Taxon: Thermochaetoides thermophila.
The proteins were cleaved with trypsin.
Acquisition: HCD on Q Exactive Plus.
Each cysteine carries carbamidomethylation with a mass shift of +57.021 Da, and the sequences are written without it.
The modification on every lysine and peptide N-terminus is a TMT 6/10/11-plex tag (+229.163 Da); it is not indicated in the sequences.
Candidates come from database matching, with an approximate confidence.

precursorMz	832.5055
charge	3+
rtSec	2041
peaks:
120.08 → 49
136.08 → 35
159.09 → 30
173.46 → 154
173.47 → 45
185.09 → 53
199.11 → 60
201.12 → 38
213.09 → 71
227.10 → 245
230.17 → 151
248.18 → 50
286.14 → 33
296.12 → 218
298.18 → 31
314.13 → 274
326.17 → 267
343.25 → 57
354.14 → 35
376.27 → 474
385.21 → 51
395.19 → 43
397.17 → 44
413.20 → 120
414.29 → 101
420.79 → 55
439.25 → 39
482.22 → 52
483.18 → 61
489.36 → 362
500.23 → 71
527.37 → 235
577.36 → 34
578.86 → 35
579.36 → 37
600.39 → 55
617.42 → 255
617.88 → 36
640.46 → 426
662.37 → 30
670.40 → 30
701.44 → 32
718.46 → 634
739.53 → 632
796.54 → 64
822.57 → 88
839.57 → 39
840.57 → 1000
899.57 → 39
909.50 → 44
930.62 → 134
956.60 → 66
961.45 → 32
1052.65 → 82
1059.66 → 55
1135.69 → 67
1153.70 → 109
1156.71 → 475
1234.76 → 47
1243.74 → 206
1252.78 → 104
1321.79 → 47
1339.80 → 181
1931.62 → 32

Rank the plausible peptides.
LAILVTPDTVSPEVITQLK
Estimated confidence: 99%

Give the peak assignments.
* 185.09 = int SP
* 199.11 = int TP
* 201.12 = int VT
* 213.09 = int PD
* 227.10 = int PE
* 230.17 = tag ion
* 296.12 = int TPD-H2O
* 298.18 = int VTP
* 314.13 = int TPD
* 326.17 = int PEV
* 343.25 = b1
* 376.27 = y1
* 385.21 = int TVSP
* 413.20 = int VTPD
* 414.29 = b2
* 439.25 = int PEVI
* 489.36 = y2
* 500.23 = int PDTVS
* 527.37 = b3
* 578.86 = y8^2
* 579.36 = y8^2 13C
* 600.39 = y3-NH3
* 617.42 = y3
* 640.46 = b4
* 701.44 = y4-NH3
* 718.46 = y4
* 739.53 = b5
* 822.57 = b6-H2O
* 840.57 = b6
* 930.62 = y6
* 1052.65 = b8
* 1059.66 = y7
* 1135.69 = b9-H2O
* 1153.70 = b9
* 1156.71 = y8
* 1234.76 = b10-H2O
* 1243.74 = y9
* 1252.78 = b10
* 1321.79 = b11-H2O
* 1339.80 = b11

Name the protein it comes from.
glycogenin glucosyltransferase (CTHT_0028360, G0S7J4, Chaetomium thermophilum), residues 40 to 58.